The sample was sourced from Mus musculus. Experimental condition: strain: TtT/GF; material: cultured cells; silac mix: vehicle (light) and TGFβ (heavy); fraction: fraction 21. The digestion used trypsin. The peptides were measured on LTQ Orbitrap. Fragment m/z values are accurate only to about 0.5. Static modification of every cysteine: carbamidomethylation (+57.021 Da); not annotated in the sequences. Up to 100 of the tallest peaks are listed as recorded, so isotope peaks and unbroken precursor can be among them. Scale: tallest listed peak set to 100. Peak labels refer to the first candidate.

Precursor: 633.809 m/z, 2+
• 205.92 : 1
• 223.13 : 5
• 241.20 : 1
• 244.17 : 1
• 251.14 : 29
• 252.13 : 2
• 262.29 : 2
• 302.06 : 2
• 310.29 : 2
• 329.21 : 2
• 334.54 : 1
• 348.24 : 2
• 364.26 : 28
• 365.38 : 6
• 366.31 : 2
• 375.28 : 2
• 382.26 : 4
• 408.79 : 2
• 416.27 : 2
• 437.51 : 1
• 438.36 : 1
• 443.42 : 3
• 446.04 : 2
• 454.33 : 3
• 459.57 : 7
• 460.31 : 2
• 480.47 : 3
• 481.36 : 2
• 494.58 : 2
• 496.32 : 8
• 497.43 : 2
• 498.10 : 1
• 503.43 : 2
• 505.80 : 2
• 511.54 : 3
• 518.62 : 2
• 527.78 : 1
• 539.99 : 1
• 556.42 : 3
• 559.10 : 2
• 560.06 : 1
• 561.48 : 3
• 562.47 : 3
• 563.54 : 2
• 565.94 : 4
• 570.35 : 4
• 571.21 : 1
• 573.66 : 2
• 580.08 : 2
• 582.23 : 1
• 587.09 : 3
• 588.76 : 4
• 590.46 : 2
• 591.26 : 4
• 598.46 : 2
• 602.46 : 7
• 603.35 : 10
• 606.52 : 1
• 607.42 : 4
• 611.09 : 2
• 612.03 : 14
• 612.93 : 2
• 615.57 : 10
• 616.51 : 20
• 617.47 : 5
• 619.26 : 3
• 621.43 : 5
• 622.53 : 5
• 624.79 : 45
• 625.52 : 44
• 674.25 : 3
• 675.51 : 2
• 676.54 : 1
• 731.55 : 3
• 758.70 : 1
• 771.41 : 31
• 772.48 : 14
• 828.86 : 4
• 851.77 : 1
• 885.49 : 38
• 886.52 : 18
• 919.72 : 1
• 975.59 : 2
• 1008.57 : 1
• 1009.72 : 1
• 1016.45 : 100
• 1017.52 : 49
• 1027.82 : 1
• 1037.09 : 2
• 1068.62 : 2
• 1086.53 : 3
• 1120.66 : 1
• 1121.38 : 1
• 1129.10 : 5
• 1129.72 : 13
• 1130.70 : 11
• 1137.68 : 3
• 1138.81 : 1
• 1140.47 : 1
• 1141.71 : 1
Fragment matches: 454.33 [y_3 +SWR[+6.0201]]; 771.41 [y_6 +PYG]; 885.49 [y_7 +N]; 443.42 [y_7(2+)]; 1016.45 [y_8 +M]; 1129.72 [y_9 +L]; 251.14 [b_2 +HL]; 382.26 [b_3 +M]; 496.32 [b_4 +N]; 1086.53 [b_9]; 364.26 [b_3-H2O]; 223.13 [a_2]; 624.79 [p-H2O(2+)]; 365.38 [b_3-H2O 13C]; 497.43 [b_4 13C]; 772.48 [y_6 13C]; 886.52 [y_7 13C]; 1017.52 [y_8 13C]; 1130.70 [y_9 13C]
Leading candidate: HLMNPYGSWR[+6.0201]
Probability correct: 0.99
PTMs: a heavy SILAC label on R10; Monoisotopic mass: 1265.6071 Da; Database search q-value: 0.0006; Organism: Mus musculus; Observed mass: 1265.603 Da; Order taken from the database: P5-G7, S8-W9